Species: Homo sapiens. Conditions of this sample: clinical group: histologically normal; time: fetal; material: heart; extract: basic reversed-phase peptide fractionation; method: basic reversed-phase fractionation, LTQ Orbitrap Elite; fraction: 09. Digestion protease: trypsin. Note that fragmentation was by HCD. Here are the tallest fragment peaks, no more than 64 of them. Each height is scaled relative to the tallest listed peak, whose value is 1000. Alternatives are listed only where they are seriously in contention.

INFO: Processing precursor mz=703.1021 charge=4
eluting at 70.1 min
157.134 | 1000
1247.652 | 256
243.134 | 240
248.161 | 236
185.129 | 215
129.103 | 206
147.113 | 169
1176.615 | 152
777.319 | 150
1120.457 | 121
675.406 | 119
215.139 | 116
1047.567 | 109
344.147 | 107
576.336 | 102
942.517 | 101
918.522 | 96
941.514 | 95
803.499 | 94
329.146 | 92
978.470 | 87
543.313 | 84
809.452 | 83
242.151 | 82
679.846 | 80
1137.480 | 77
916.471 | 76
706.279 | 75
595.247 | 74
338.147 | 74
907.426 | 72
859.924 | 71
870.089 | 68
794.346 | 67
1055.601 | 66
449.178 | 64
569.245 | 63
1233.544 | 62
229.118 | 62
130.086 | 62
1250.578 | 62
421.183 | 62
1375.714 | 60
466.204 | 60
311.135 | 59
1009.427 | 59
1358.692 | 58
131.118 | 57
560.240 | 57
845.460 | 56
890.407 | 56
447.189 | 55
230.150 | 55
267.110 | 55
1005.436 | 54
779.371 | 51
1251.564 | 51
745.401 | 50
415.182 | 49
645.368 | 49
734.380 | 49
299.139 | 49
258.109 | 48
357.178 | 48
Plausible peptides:
* ALQ(deam)EAHQQALDDLQAEEDKVNTLTK: 0.55
* ALQEAHQ(deam)QALDDLQAEEDKVNTLTK: 0.40
* ALQEAHQQ(deam)ALDDLQAEEDKVNTLTK: 0.05
Source protein: Myosin-7 (MYH7, P12883)
Taxon: Homo sapiens
Peak identities under the best match: 147.113 -> y_1, 248.161 -> y_2, 576.336 -> y_5, 675.406 -> y_6, 803.499 -> y_7, 918.522 -> y_8, 1047.567 -> y_9, 1176.615 -> y_10, 1247.652 -> y_11, 1375.714 -> y_12, 859.924 -> y_15^2, 916.471 -> y_16^2, 185.129 -> b_2, 779.371 -> b_7, 907.426 -> b_8, 978.470 -> b_9, 129.103 -> y_1-H2O, 130.086 -> y_1-NH3, 230.150 -> y_2-H2O, 1358.692 -> y_12-NH3, 679.846 -> y_12-NH3^2, 890.407 -> b_8-NH3, 157.134 -> a_2, 215.139 -> internal TL, 229.118 -> internal LD, 242.151 -> internal LQ, 243.134 -> internal LQ(deam), 311.135 -> internal QAE-H2O, 329.146 -> internal QAE, 338.147 -> internal EAH, 344.147 -> internal LDD, 357.178 -> internal DLQ, 415.182 -> internal ALDD, 466.204 -> internal EAHQ